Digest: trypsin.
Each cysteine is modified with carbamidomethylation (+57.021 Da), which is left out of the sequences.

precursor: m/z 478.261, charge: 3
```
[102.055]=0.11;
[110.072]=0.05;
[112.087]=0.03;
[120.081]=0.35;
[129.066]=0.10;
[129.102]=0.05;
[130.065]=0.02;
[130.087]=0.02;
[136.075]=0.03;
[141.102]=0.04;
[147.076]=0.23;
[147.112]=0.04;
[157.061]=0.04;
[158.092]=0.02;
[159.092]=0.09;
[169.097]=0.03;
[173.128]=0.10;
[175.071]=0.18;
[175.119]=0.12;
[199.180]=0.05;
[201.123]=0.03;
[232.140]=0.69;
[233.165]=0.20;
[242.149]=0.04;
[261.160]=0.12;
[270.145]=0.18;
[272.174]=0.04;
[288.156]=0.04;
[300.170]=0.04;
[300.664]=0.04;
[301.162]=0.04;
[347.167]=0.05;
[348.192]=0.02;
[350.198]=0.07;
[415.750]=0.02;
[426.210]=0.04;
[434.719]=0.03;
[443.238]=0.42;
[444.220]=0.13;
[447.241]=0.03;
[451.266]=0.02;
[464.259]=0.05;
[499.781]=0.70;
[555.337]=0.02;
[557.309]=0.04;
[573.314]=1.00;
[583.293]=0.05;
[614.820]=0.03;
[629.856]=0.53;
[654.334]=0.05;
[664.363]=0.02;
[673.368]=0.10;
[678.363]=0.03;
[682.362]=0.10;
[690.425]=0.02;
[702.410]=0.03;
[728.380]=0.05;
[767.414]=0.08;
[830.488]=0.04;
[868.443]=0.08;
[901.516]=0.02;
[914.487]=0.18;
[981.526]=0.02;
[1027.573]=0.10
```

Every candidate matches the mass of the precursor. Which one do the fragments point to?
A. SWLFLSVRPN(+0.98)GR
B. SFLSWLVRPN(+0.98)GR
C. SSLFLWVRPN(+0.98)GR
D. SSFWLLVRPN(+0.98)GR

Answer: C, SSLFLWVRPN(+0.98)GR. The b and y ion matches total 7 for A, 9 for B, 13 for C and 9 for D.

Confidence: 0.99
Identified fragments: y1 175.119; y2 232.140; y3 347.167; y4 444.220; y5++ 300.664; y6++ 350.198; y7++ 443.238; y8++ 499.781; y9++ 573.314; y10++ 629.856; y11++ 673.368; b2 175.071; b3 288.156; y1-NH3 158.092; y4-H2O 426.210; y5-NH3 583.293; y6-NH3 682.362; y7-NH3 868.443; y8-NH3 981.526; y11-H2O++ 664.363; b2-H2O 157.061; b3-H2O 270.145; a2 147.076; int SL-CO 173.128; int SL 201.123; int LF-CO 233.165; int LF 261.160; int LW-CO 272.174; int LW 300.170; int SLF 348.192; int FLW 447.241; int LWVR 555.337; immonium R-NH3 112.087; immonium F 120.081; immonium W 159.092